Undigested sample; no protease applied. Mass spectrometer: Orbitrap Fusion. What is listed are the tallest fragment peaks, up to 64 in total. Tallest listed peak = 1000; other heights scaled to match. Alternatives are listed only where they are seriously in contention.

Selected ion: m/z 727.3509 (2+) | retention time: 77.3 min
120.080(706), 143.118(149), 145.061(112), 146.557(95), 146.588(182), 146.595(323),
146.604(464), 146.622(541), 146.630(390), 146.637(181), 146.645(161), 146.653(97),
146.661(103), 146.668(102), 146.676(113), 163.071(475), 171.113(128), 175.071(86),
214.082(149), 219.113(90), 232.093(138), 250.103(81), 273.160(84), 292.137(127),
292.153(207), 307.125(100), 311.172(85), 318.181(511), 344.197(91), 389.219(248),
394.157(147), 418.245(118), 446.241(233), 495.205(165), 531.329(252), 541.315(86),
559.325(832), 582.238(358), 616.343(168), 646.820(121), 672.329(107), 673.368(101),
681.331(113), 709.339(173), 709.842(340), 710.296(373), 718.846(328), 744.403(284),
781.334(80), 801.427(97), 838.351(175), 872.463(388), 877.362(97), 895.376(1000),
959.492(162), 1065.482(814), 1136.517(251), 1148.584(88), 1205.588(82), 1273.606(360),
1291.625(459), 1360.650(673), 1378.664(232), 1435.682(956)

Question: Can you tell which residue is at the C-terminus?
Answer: G, glycine.

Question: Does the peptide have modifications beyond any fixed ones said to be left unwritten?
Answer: Negative.

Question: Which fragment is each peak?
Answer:
* 163.07 = y2 +SG
* 250.10 = y3 +S
* 307.13 = y4 +G
* 394.16 = y5 +S
* 495.21 = y6 +T
* 582.24 = y7 +S
* 710.30 = y9 +GA
* 781.33 = y10 +A
* 838.35 = y11 +G
* 895.38 = y12 +G
* 1065.48 = y14 +GL
* 1136.52 = y15 +A
* 171.11 = b2 +GL
* 318.18 = b3 +F
* 389.22 = b4 +A
* 446.24 = b5 +G
* 559.33 = b6 +L
* 616.34 = b7 +G
* 673.37 = b8 +G
* 744.40 = b9 +A
* 801.43 = b10 +G
* 872.46 = b11 +A
* 959.49 = b12 +S
* 1291.63 = b16
* 1378.66 = b17 +S
* 145.06 = y2-H2O
* 232.09 = y3-H2O
* 877.36 = y12-H2O
* 541.32 = b6-H2O
* 1360.65 = b17-H2O
* 143.12 = a2
* 418.25 = a5
* 531.33 = a6
* 175.07 = SS internal
* 219.11 = FA internal
* 120.08 = imm F

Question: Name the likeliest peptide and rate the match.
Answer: GLFAGLGGAGASTSGSSG (0.99)

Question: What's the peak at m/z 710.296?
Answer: The peak at m/z 710.296 is y9: the last 9 residues (GASTSGSSG), charge 1+.